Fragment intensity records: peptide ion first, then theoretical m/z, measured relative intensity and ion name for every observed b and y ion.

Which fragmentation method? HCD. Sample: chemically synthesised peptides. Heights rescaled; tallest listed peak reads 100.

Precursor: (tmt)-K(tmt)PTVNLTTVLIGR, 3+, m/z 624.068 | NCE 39
175.119	26	y1
232.140	9	y2
294.218	49	b1^2
342.744	5	b2^2
345.224	12	y3
393.268	37	b3^2
442.802	30	b4^2
458.309	22	y4
499.824	100	b5^2
556.366	44	b6^2
557.377	24	y5
587.428	36	b1
606.889	35	b7^2
642.388	6	y12^2
657.413	45	b8^2
658.425	41	y6
706.948	19	b9^2
759.472	51	y7
763.490	8	b10^2
785.529	5	b3
848.542	7	b12^2
872.556	22	y8
884.597	4	b4
986.599	30	y9
998.640	6	b5
1085.668	11	y10
1111.724	2	b6
1186.715	6	y11
1283.768	55	y12

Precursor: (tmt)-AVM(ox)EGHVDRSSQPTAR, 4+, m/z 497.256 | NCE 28
400.276	25	b2
418.550	50	y11^3
435.721	25	b6^2
437.557	75	y12^3
444.257	38	y4
509.257	50	y9^2
514.923	38	b12^3
558.791	100	y10^2
627.321	38	y11^2
655.832	25	y12^2
676.354	12	b4

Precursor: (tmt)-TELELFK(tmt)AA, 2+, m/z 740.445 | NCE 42
331.218	38	b1
460.260	86	b2
518.350	34	y3
573.345	38	b3
575.339	1	y8^2
660.402	19	b7^2
665.418	28	y4
695.921	4	b8^2
702.387	100	b4
778.502	19	y5
815.471	45	b5
907.545	8	y6
962.540	19	b6
1020.629	7	y7
1149.672	4	y8